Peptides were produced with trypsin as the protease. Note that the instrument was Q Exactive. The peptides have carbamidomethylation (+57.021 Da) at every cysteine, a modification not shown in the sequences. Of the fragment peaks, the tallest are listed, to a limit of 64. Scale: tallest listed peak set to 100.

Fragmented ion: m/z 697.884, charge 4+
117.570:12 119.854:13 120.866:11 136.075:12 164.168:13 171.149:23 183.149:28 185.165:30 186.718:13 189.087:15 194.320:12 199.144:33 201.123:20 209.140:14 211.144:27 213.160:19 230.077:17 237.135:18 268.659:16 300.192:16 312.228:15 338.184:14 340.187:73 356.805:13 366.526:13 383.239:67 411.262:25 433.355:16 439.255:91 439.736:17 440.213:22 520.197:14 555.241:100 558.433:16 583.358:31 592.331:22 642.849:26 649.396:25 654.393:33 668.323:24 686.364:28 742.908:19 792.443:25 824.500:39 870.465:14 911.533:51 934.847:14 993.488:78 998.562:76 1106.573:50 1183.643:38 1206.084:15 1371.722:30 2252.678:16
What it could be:
#1 PIEVPLNDDLVVLSTGQSSGLATVHVK	very high
Elemental formula: C123H206N32O41
Theoretical neutral mass: 2787.5018 Da
Intensity explained: 83%
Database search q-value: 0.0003
Neutral mass: 2787.507 Da
Order not fixed by the main ion series: P1-I2, P5-L6, N7-D9, G16-Q17, G20-L21, T23-V24, H25-K27
Matched peaks: VV-28 internal at 171.149 | a_2 at 183.149 | LV-28 internal at 185.165 | ST internal at 189.087 | VV internal at 199.144 | LS internal at 201.123 | VH-28 internal at 209.140 | b_2 at 211.144 | LV internal at 213.160 | ND internal at 230.077 | VH internal at 237.135 | VLS internal at 300.192 | LVV internal at 312.228 | TVH internal at 338.184 | b_3 at 340.187 | y_3 at 383.239 | a_4 at 411.262 | b_4 at 439.255 | PLND internal at 440.213 | PLNDD internal at 555.241 | y_5 at 583.358 | y_12^2 at 592.331 | y_13^2 at 642.849 | b_6 at 649.396 | y_6 at 654.393 | PLNDDL internal at 668.323 | y_14^2 at 686.364 | y_15^2 at 742.908 | y_16^2 at 792.443 | y_8 at 824.500 | y_9 at 911.533 | b_9 at 993.488 | y_10 at 998.562 | b_10 at 1106.573 | y_12 at 1183.643 | y_14 at 1371.722